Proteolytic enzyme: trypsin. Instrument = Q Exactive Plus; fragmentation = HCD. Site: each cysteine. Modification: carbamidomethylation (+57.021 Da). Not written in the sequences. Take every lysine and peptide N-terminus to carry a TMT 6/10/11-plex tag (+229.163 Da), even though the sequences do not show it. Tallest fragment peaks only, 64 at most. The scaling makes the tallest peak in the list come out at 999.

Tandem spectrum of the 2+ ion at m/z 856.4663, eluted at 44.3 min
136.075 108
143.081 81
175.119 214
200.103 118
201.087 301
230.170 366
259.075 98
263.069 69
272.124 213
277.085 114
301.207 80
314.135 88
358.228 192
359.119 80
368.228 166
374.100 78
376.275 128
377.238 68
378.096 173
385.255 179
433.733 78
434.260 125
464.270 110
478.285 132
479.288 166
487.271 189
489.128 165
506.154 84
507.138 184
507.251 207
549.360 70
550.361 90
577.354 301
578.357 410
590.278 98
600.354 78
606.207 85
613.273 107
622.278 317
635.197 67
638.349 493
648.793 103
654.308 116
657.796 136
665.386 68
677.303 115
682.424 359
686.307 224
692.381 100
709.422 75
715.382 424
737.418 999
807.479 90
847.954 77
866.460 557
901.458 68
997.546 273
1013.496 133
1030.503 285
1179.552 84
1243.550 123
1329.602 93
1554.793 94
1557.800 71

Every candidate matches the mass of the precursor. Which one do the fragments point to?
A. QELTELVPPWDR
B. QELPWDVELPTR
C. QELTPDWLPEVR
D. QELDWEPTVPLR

It's D: QELDWEPTVPLR. Matched fragment ions of the b and y series: 4 for A, 4 for B, 4 for C and 10 for D.

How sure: very strong, 99%
Explained peaks:
m/z 175.119: y1+
m/z 385.255: y3+
m/z 682.424: y6+
m/z 997.546: y8+
m/z 358.228: b1+
m/z 487.271: b2+
m/z 600.354: b3+
m/z 715.382: b4+
m/z 901.458: b5+
m/z 1030.503: b6+
m/z 368.228: y3-NH3+
m/z 847.954: precursor-NH3++
m/z 230.170: whole tag